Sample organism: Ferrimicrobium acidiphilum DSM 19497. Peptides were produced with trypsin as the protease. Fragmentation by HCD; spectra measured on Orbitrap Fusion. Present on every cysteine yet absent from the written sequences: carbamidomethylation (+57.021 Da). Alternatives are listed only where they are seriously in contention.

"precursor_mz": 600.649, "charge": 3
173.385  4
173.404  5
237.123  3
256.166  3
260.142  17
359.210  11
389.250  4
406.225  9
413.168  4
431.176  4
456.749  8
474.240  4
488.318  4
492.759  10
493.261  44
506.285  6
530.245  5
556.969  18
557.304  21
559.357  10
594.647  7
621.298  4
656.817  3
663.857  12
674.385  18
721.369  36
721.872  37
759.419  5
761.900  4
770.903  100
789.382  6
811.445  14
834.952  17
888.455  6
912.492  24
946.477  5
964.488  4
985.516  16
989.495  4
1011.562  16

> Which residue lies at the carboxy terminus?
Residue: arginine (R).

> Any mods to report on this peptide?
Negative.

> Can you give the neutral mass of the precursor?
The value is 1798.925 Da, the product of (m/z − 1.00728) and 3.

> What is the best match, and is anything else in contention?
MKVDESVVTHDAVLTR, probability 0.99

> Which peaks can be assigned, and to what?
770.903: y14²⁺, 721.872: y13²⁺ M+1, 721.369: y13²⁺, 912.492: y8, 557.304: y15³⁺ M+1, 674.385: y6, 556.969: y15³⁺, 260.142: b2, 834.952: y15²⁺, 1011.562: y9, 811.445: y7, 663.857: y12²⁺, 359.210: b3, 559.357: y5, 406.225: y7²⁺, 456.749: y8²⁺, 594.647: p-H2O³⁺, 789.382: b7, 888.455: b8, 506.285: y9²⁺, 761.900: y14-H2O²⁺, 621.298: b11²⁺, 431.176: VDES internal, 989.495: b9, 389.250: y3, 488.318: y4, 474.240: b4, 656.817: b12²⁺